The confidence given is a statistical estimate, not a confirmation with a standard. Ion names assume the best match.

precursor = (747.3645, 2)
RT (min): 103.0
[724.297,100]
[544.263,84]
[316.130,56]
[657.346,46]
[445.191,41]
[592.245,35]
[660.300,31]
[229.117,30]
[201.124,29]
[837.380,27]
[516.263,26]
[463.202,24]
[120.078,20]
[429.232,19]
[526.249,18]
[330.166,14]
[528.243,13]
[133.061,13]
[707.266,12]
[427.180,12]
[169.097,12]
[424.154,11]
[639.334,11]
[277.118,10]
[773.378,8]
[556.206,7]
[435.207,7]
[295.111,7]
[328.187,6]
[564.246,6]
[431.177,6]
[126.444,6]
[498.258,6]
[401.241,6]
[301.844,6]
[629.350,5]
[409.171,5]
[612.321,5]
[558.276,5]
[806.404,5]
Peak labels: 133.061 y1 +N; 409.171 y3 +FE; 556.206 y4 +M(+15.99); 724.297 y6 +PA; 837.380 y7 +I; 229.117 b2 +DL; 330.166 b3 +T; 445.191 b4 +D; 544.263 b5 +V; 657.346 b6 +I; 660.300 y6-CH4SO; 707.266 y6-NH3; 773.378 y7-CH4SO; 427.180 b4-H2O; 526.249 b5-H2O; 639.334 b6-H2O; 201.124 a2; 516.263 a5; 629.350 a6; 169.097 PA internal; 277.118 FE internal; 295.111 M(+15.99)F internal; 316.130 PAM(+15.99) internal; 328.187 DVI internal; 424.154 M(+15.99)FE internal; 429.232 LTDV internal; 463.202 PAM(+15.99)F internal; 592.245 PAM(+15.99)FE internal; 120.078 F immonium
First choice: DLTDVIIPAM(+15.99)FEN
How sure: almost certain
Modifications: oxidation on M10
Chemical formula: C66H104N14O23S
Monoisotopic mass: 1492.7119 Da
Error: +1.7 ppm
Share of listed intensity explained: 91%
Bond coverage: 9 of 12
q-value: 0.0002
From protein: DNA ligase (SMACR_00082, A0A8S8ZKB7)
Species: Sordaria macrospora
Neutral mass: 1492.714 Da

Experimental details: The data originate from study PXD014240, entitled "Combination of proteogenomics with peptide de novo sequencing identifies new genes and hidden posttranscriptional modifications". Sample: Sordaria macrospora. Sample details: strain: R19027 (wild type); genotype: wild type; genome: PRJNA391581; material: mycelium; time: 7 days; medium: BMM liquid medium; method: trypsin digestion, pH 8. Protein cleavage by trypsin.